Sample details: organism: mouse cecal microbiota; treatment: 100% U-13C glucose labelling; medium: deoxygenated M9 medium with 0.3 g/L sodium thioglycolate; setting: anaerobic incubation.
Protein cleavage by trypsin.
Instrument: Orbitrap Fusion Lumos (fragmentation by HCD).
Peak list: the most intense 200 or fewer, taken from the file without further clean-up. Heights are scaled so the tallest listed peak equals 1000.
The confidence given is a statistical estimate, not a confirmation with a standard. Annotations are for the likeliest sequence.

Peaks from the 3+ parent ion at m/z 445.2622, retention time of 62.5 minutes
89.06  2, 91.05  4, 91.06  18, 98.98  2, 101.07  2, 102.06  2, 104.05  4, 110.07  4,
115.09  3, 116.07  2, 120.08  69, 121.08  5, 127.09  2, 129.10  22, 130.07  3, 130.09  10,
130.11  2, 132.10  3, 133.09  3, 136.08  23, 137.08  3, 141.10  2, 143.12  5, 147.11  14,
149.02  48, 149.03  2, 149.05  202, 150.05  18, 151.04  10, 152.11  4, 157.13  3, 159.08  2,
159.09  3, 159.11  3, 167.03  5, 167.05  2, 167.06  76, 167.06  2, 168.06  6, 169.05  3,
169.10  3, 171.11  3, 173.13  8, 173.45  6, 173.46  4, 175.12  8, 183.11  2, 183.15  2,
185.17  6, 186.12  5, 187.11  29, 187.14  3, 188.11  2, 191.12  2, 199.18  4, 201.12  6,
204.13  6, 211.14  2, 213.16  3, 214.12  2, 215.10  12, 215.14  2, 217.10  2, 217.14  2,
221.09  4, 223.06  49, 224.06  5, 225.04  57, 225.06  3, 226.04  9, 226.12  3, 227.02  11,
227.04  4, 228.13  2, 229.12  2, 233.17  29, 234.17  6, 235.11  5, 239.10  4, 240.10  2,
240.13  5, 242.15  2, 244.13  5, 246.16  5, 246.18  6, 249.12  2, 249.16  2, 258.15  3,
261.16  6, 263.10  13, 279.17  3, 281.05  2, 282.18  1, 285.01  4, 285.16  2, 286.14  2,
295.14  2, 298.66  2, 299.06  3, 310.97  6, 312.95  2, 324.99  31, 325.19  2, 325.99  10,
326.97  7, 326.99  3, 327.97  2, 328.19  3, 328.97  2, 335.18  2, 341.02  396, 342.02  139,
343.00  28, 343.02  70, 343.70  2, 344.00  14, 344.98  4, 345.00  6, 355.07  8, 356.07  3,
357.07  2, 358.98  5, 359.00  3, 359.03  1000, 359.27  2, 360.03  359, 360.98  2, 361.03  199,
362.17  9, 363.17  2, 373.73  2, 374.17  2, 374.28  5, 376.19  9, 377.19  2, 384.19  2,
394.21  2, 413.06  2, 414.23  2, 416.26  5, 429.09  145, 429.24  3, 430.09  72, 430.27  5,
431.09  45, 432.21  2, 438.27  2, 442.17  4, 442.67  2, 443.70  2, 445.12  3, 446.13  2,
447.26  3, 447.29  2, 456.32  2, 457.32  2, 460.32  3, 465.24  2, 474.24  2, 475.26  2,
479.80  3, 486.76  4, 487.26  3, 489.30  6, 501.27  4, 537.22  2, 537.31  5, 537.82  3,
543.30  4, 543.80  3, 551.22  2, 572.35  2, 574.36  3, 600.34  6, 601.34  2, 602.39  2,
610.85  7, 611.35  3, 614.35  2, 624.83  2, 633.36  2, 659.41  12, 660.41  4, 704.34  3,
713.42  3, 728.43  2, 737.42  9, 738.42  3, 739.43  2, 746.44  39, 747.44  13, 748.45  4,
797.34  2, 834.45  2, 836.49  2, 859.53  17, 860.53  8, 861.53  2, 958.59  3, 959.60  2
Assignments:
120.08: Imm-F
746.44: y_7
233.17: a_2
129.10: y_1-H2O
859.53: y_8
147.11: y_1
747.44: y_7 iso1
659.41: y_6
130.09: y_1-NH3
376.19: b_3
860.53: y_8 iso1
610.85: y_11(2+)
246.18: y_2
261.16: b_2
489.30: y_4
234.17: a_2 iso1
374.28: y_3
121.08: Imm-F iso1
537.31: y_10(2+)
430.27: y_8(2+)
660.41: y_6 iso1
748.45: y_7 iso2
958.59: y_9
447.26: a_4
479.80: y_9(2+)
611.35: y_11(2+) iso1
537.82: y_10(2+) iso1
373.73: y_7(2+)
130.11: y_1-H2O iso1
959.60: y_9 iso1
377.19: b_3 iso1
861.53: y_8 iso2
602.39: y_5
475.26: b_4
728.43: y_7-H2O
Leading candidate: LFDVLSGLDKVK
Probability correct: 90%
Mods: none
Molecular formula: C62H104N14O18
Error: -0.4 ppm
Matched intensity: 9%
Observed mass: 1332.765 Da